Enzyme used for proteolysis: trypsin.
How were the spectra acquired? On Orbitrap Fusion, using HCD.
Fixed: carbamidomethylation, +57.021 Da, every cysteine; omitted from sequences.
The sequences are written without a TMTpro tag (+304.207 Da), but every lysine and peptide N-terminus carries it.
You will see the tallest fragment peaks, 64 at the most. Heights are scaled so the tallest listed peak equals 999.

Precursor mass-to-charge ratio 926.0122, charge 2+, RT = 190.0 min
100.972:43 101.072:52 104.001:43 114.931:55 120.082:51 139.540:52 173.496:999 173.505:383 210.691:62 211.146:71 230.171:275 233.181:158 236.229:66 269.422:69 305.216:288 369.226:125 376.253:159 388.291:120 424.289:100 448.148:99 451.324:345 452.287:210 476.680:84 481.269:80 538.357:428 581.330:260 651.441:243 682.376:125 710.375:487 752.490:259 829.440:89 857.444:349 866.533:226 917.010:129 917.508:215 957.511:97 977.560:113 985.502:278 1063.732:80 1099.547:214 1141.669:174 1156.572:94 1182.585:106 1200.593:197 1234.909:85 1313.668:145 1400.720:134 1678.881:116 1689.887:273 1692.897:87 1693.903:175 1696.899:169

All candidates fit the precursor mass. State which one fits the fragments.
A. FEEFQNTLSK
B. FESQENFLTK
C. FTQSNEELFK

FEEFQNTLSK, listed as A. In terms of matched b and y ions, the counts are 14 for A, 4 for B and 3 for C.

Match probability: 99%
Marked peaks: b3 (710.38); y2 (538.36); b4 (857.44); y1 (451.32); tag ion (305.22); b5 (985.50); b2 (581.33); y4 (752.49); y3 (651.44); y5 (866.53); precursor-NH3^2+ (917.51); b6 (1099.55); b1 (452.29); b7 (1200.59); y7 (1141.67); b9 (1400.72); precursor-H2O^2+ (917.01); a3 (682.38); y6-NH3 (977.56); b7-H2O (1182.59); a1 (424.29); a5 (957.51); immonium Q (101.07); immonium F (120.08)